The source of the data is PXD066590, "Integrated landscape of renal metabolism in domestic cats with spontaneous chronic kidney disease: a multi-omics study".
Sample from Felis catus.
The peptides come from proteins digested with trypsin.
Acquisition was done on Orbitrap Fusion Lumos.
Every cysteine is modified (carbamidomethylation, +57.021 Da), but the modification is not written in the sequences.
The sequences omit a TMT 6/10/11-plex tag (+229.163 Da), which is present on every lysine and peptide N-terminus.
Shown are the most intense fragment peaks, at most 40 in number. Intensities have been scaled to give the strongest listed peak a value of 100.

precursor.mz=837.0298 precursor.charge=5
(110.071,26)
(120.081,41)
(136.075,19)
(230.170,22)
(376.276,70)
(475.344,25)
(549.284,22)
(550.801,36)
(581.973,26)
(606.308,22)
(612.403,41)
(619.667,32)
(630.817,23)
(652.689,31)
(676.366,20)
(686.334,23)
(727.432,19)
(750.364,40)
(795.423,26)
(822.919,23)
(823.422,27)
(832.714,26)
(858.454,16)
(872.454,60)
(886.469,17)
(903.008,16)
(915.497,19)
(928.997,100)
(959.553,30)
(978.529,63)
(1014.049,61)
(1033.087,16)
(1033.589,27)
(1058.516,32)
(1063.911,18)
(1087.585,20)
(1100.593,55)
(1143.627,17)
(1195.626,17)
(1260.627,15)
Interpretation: FNDLGEEHFRGLVLVAFSQYLQQCPFEDHVK
Conf.: good, 90%
Theoretical neutral mass: 4180.1246 Da
Precursor error: -2.9 ppm
Assignments: 110.07 (imm(H)); 120.08 (imm(F)); 136.08 (imm(Y)); 230.17 (cleaved tag); 376.28 (y1); 475.34 (y2); 550.80 (y7^2+); 581.97 (b13^3+); 606.31 (b3); 612.40 (y3); 619.67 (b14^3+); 630.82 (y8^2+); 652.69 (b15^3+); 676.37 (b16^3+); 686.33 (y9-NH3^2+); 727.43 (y4); 750.36 (y10-NH3^2+); 822.92 (b12^2+); 823.42 (b12^2+ isotope); 872.45 (b13^2+); 929.00 (b14^2+); 978.53 (b15^2+); 1014.05 (b16^2+); 1087.59 (b17^2+); 1100.59 (y7); 1260.63 (y8)